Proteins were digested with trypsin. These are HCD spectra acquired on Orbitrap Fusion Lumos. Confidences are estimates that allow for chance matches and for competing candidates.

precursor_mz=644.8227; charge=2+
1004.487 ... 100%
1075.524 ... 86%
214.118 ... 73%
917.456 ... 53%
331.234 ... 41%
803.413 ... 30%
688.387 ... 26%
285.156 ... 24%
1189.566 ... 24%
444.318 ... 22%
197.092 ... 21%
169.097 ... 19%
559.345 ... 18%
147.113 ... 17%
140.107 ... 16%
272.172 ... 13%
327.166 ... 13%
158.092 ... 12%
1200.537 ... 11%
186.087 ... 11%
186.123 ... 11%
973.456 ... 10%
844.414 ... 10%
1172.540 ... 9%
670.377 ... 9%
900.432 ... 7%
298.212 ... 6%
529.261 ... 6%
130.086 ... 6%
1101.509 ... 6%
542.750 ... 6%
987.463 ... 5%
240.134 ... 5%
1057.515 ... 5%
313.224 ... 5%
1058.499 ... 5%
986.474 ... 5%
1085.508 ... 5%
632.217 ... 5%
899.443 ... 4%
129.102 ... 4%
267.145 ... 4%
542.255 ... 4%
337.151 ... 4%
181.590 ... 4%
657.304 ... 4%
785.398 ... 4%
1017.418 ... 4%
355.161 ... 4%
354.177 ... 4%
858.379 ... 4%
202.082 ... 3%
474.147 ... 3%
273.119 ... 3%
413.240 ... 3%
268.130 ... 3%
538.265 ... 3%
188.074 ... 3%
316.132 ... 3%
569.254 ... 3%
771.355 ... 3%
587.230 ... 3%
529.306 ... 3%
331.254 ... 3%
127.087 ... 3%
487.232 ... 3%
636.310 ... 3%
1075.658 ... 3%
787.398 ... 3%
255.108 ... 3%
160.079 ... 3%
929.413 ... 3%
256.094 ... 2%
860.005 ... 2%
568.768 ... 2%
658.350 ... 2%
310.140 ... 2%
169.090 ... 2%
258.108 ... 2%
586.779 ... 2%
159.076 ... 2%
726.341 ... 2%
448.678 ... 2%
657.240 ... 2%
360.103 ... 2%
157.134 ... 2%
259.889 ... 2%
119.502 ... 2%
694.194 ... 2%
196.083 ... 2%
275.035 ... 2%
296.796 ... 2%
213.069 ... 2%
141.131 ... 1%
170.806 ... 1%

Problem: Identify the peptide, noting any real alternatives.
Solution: VNASNDEDLK(prop)K (confidence 0.90)

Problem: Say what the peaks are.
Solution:
129.102,y_1-H2O
130.086,y_1-NH3
147.113,y_1
158.092,internal NA-CO
159.076,internal AS
186.087,internal NA
186.123,a_2
197.092,b_2-NH3
202.082,internal SN
214.118,b_2
255.108,internal NAS-H2O
267.145,b_3-H2O
268.130,b_3-NH3
273.119,internal NAS
285.156,b_3
298.212,internal LK(prop)
313.224,y_2-H2O
331.234,y_2
354.177,b_4-H2O
355.161,b_4-NH3
360.103,internal DED
413.240,internal DLK(prop)
444.318,y_3
474.147,internal NDED
529.261,y_9-H2O^2
538.265,y_9^2
559.345,y_4
586.779,y_10-NH3^2
636.310,parent-NH3^2
670.377,y_5-H2O
688.387,y_5
785.398,y_6-H2O
803.413,y_6
899.443,y_7-H2O
900.432,y_7-NH3
917.456,y_7
986.474,y_8-H2O
987.463,y_8-NH3
1004.487,y_8
1057.515,y_9-H2O
1058.499,y_9-NH3
1075.524,y_9
1172.540,y_10-NH3
1189.566,y_10

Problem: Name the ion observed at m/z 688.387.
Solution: Peak at m/z 688.387, assigned y_5: the last 5 residues (EDLKK), charge 1+.

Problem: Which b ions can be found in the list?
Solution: b2 and b3.